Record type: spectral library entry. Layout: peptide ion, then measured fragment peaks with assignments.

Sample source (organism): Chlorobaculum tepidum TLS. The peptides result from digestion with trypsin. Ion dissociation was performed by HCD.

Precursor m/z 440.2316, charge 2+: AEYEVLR
mass:182.045; intensity:28
mass:183.113; intensity:19
mass:185.092; intensity:22
mass:185.165; intensity:32; id:VL-CO internal
mass:193.097; intensity:40
mass:201.087; intensity:289; id:b2+
mass:201.123; intensity:23; id:EV-CO internal
mass:213.160; intensity:30; id:VL internal
mass:214.118; intensity:44
mass:219.150; intensity:18
mass:229.118; intensity:32; id:EV internal
mass:247.108; intensity:88
mass:249.090; intensity:29
mass:253.094; intensity:24
mass:262.151; intensity:23
mass:265.118; intensity:148; id:EY-CO internal
mass:271.176; intensity:126; id:y2-NH3+
mass:275.103; intensity:31; id:EY-H2O internal
mass:288.203; intensity:148; id:y2+
mass:293.113; intensity:194; id:EY internal
mass:299.208; intensity:22
mass:327.202; intensity:25
mass:370.245; intensity:39; id:y3-NH3+
mass:371.198; intensity:31
mass:387.272; intensity:367; id:y3+
mass:392.182; intensity:72; id:YEV internal
mass:404.145; intensity:31
mass:432.257; intensity:69
mass:488.307; intensity:19
mass:498.303; intensity:73; id:y4-H2O+
mass:511.275; intensity:24
mass:516.314; intensity:432; id:y4+
mass:552.308; intensity:19
mass:602.362; intensity:78
mass:662.351; intensity:41; id:y5-NH3+
mass:679.377; intensity:999; id:y5+
mass:731.402; intensity:18
mass:741.388; intensity:32
mass:790.408; intensity:63; id:y6-H2O+
mass:808.419; intensity:94; id:y6+
Posterior probability: 0.99